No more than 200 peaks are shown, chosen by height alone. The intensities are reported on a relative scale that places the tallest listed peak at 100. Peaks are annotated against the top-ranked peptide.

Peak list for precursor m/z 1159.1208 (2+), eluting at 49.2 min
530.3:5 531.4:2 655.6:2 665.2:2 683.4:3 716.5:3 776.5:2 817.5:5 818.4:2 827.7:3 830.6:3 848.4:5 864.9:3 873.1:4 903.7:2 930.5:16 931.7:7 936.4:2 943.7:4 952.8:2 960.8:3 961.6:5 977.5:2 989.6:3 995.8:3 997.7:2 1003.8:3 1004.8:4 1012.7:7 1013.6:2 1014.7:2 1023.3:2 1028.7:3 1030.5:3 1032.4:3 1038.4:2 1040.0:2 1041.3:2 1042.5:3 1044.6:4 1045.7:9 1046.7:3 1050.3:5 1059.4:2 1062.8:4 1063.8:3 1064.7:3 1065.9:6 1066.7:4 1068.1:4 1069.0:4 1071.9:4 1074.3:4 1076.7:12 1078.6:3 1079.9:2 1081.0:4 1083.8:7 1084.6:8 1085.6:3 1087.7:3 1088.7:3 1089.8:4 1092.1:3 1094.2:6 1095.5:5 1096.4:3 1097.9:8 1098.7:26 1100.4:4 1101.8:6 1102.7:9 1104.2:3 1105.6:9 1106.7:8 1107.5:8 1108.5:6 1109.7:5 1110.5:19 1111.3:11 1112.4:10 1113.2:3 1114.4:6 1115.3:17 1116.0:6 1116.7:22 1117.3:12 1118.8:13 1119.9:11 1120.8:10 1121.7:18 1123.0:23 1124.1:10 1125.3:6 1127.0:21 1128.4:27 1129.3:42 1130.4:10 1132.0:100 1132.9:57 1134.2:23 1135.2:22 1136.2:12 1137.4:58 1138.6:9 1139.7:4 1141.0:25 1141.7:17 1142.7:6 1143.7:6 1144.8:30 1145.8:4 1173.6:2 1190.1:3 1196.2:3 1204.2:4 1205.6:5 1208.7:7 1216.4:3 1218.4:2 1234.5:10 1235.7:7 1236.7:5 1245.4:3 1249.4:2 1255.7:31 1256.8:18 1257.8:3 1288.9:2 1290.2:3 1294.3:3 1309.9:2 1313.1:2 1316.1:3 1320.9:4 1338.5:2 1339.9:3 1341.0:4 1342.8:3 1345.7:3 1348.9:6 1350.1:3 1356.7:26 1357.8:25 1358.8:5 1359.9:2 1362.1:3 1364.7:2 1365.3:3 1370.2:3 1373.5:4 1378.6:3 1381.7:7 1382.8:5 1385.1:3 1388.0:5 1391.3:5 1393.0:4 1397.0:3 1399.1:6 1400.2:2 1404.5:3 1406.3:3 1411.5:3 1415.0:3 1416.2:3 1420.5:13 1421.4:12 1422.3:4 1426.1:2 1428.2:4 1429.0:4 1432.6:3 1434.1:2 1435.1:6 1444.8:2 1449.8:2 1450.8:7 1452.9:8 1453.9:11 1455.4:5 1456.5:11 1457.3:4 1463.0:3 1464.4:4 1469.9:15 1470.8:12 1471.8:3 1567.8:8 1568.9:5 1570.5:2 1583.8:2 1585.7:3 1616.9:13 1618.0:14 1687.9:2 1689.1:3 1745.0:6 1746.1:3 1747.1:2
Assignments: y4 530.3 | y6 716.5 | y7 817.5 | y8 930.5 | y9 1045.7 | y11 1255.7 | y12 1356.7 | y13 1469.9 | y14 1616.9 | y15 1687.9 | y16 1745.0 | b9 848.4 | b10 961.6 | y13-NH3 1452.9 | b8-H2O 683.4 | b11-H2O 1044.6 | b16-H2O 1583.8 | b12-H2O or y10-NH3 1141.7 | y4+i 531.4 | y7+i 818.4 | y8+i 931.7 | y9+i 1046.7 | y11+i 1256.8 | y12+i 1357.8 | y13+i 1470.8 | y14+i 1618.0 | y16+i 1746.1
Leading candidate: VSSGELGAFITPIDITADKINR, 90%
Neutral mass: 2316.227 Da | Residues the ladder does not order: V1-L6, P12-I13, A17-D18, K19-R22

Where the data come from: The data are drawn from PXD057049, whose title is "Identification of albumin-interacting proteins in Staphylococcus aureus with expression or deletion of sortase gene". Organism of origin: Staphylococcus aureus. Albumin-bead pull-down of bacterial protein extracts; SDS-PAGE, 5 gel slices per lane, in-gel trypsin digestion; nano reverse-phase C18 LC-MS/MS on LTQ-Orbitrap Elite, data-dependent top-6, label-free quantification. Experimental condition: genotype: wild type; treatment: albumin bait; extract: albumin pull-down. Protease used: trypsin. Tandem mass spectra were obtained on LTQ Orbitrap Elite by means of CID fragmentation. Fragment tolerance: 0.5 m/z.